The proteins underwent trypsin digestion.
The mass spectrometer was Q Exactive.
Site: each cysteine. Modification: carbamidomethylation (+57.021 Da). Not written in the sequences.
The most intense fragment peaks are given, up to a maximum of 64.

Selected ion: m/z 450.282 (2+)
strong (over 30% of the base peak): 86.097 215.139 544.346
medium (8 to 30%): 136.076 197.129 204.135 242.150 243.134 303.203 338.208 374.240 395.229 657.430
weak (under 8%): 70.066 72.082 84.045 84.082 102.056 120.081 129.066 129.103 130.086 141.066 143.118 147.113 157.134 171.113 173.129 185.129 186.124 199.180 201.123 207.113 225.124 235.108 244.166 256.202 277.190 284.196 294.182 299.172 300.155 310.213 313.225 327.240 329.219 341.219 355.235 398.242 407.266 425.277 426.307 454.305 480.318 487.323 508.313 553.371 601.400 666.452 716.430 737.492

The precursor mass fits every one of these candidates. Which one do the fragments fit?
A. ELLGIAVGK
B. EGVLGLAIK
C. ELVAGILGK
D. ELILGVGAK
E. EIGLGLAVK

Option A: ELLGIAVGK.

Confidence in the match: 99%
Peak identities: immonium V at 72.08, immonium E-18 at 84.05, immonium K-17 at 84.08, immonium L/I at 86.10, a1 at 102.06, y1-18 at 129.10, y1-17 at 130.09, int LG-28 at 143.12, y1 at 147.11, int IA-28 at 157.13, int LG at 171.11, int IA at 185.13, y2-18 at 186.12, y2 at 204.14, a2 at 215.14, b2-18 at 225.12, int GIA at 242.15, b2 at 243.13, y5^2+ at 244.17, int LLG at 284.20, y3 at 303.20, y7^2+ at 329.22, b3-18 at 338.21, int GIAV at 341.22, int LGIA at 355.24, y4 at 374.24, b4-18 at 395.23, y5 at 487.32, b5-18 at 508.31, y6 at 544.35, y7 at 657.43